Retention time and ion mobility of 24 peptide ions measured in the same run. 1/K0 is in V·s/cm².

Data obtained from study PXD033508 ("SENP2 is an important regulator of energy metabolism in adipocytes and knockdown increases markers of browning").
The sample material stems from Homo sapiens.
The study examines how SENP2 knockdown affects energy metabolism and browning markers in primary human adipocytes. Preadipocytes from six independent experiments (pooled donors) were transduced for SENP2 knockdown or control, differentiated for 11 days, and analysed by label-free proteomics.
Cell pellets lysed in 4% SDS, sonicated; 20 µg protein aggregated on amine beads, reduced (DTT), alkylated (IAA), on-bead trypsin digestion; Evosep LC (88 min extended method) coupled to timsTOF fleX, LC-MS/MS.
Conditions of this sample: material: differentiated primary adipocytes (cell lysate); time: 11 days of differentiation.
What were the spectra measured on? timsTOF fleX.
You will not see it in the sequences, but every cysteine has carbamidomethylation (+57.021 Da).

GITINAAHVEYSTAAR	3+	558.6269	23.8	0.835
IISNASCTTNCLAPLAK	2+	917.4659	27.8	1.091
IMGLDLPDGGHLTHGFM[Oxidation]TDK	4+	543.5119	44.3	0.824
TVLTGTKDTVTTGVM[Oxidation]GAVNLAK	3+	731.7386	36.5	1.006
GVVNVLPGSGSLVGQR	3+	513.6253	38.9	0.837
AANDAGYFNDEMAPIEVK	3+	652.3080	44.2	0.875
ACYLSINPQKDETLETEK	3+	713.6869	28.9	0.872
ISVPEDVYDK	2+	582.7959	24.5	0.866
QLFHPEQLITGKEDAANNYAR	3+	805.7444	35.1	0.998
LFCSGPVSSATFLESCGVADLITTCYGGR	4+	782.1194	79.0	0.995
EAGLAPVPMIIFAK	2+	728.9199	69.1	0.975
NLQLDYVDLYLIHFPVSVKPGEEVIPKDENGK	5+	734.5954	73.0	0.957
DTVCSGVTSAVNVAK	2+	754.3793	22.0	0.981
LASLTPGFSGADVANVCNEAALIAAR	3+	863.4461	64.6	1.024
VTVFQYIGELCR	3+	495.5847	70.9	0.746
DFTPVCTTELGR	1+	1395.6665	31.0	1.539
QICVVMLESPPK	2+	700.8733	40.6	0.963
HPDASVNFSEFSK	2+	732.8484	26.5	0.975
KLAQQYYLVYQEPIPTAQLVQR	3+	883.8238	50.0	0.968
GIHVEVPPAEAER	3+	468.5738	16.5	0.747
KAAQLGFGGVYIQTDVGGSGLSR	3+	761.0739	47.0	0.932
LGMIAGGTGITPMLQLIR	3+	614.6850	78.4	0.856
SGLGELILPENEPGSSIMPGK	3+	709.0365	56.2	0.848
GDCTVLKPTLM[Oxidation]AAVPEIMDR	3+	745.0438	47.5	0.883